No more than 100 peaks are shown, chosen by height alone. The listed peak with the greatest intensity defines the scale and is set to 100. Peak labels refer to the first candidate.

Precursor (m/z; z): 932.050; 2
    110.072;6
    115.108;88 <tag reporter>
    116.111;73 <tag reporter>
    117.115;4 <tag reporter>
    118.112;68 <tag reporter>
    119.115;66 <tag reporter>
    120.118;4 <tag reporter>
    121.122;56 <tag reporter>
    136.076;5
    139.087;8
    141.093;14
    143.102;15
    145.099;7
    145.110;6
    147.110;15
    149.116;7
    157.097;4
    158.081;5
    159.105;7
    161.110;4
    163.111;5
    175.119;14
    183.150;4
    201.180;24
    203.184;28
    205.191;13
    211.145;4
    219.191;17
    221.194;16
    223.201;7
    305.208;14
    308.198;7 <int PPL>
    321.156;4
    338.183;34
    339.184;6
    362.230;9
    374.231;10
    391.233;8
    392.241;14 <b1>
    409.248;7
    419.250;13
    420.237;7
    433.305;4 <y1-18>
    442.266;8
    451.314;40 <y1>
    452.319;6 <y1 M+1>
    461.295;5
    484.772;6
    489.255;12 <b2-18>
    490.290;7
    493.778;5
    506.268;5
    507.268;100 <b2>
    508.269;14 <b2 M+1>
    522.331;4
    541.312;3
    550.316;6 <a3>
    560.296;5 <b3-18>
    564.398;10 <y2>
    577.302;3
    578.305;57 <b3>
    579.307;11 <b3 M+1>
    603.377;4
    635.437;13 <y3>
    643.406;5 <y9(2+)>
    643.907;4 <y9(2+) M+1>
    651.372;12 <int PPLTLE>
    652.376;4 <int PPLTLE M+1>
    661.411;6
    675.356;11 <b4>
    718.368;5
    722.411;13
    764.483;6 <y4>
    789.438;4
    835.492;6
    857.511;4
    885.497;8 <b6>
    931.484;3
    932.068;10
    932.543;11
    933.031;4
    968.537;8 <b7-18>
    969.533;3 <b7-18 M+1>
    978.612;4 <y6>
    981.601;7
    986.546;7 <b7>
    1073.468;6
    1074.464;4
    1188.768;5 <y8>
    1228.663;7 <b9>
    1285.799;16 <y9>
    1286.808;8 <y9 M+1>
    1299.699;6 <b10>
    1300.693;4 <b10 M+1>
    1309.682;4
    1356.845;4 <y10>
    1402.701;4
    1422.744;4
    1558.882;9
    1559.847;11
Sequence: (itraq8)-SDAPPLTLEAIK(itraq8)
Confidence in the match: 0.99
Next best: none close
Modifications: an iTRAQ 8-plex tag on the N-terminus and an iTRAQ 8-plex tag on K12
Elemental formula: C70[13C]14H143N19[15N]2O25
Monoisotopic mass: 1862.0974 Da
Share of listed intensity explained: 60%
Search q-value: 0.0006
Observed mass: 1862.085 Da

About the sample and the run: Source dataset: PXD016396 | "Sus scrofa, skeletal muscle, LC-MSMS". The sample was obtained from Sus scrofa domesticus. Conditions of this sample: run type: fraction series; strain: Duroc x Landrace x Large White crossbred; material: longissimus dorsi skeletal muscle; multiplexed diets: control (1.31% lysine), lysine deficiency (0.83% lysine), lysine rescue, pooled reference; fraction: 14. Protease: trypsin. The peptide ions were fragmented by HCD; the mass spectrometer was Orbitrap Fusion.